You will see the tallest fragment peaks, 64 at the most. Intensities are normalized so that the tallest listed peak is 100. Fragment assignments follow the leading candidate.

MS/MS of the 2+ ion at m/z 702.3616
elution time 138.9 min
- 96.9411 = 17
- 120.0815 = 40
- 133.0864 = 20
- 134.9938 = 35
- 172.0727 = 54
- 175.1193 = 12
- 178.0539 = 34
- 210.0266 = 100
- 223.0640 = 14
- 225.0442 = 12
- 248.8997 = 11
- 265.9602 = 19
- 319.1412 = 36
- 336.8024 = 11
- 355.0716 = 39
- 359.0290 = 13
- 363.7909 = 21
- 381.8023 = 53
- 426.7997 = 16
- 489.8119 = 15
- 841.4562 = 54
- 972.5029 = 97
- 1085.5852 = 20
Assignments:
m/z 120.0815: Imm-F
m/z 172.0727: b2
m/z 175.1193: y1
m/z 319.1412: b3
m/z 841.4562: y7
m/z 972.5029: y8
m/z 1085.5852: y9
Plausible peptides:
1. GNFIMATFYALR	highly likely
Mods: none | Formula: C66H98N16O16S | Bond coverage: 5 of 11 | From protein: Small ribosomal subunit protein uS5 (Tc00.1047053503833.40, Q4DIZ9) | Residues: 215-226 | Order not fixed by the main ion series: G1-N2, A6-L11

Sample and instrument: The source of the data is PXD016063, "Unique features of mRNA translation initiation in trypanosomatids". The study's record names Leishmania tarentolae and Trypanosoma cruzi strain CL Brener. Digestion: trypsin. Instrument used: Q Exactive.